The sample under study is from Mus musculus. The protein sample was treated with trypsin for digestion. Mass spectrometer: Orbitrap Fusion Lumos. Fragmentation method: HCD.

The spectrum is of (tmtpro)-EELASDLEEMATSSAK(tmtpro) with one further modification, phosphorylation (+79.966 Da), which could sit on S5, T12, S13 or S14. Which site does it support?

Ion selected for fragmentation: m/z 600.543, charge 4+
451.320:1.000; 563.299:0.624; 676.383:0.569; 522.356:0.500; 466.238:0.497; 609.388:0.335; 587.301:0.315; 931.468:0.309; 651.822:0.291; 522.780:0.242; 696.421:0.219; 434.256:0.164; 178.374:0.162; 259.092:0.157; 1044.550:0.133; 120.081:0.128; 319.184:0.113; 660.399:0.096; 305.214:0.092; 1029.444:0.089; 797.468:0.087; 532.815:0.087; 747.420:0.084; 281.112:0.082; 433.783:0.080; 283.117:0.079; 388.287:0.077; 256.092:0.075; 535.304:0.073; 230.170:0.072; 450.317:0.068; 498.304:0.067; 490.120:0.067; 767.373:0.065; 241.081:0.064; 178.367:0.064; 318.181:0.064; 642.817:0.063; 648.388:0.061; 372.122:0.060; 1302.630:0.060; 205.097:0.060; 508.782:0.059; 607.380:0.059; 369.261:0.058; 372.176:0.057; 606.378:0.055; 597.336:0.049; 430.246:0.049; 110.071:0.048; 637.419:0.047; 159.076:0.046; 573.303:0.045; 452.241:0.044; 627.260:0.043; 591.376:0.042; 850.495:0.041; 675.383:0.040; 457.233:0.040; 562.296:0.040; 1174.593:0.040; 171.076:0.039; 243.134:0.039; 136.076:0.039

The modification is on S5: (tmtpro)-EELAS(ph)DLEEMATSSAK(tmtpro). On the basis of y5 at 797.468 and b6 at 1029.444, the site that fits is S5, not T12. The assignment to S5 agrees with y4 at 696.421, y5 at 797.468 and b6 at 1029.444, while the assignment to S13 does not. y3 at 609.388, y4 at 696.421 and b6 at 1029.444 can be matched with the modification on S5, but not with it on S14.

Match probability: 0.99
Marked peaks: y1 at 451.320 | b2 at 563.299 | b3 at 676.383 | y2 at 522.356 | y3 at 609.388 | b6-H3PO4 at 931.468 | y4 at 696.421 | b1 at 434.256 | int(EE) at 259.092 | b7-H3PO4 at 1044.550 | intact tag at 305.214 | b6 at 1029.444 | y5 at 797.468 | b4 at 747.420 | a2 at 535.304 | int(EE-H2O) at 241.081 | a3 at 648.388 | b9-H3PO4 at 1302.630 | int(LEE) at 372.176 | int(SA) at 159.076 | y3-H2O at 591.376 | y6-H2O at 850.495 | int(EL) at 243.134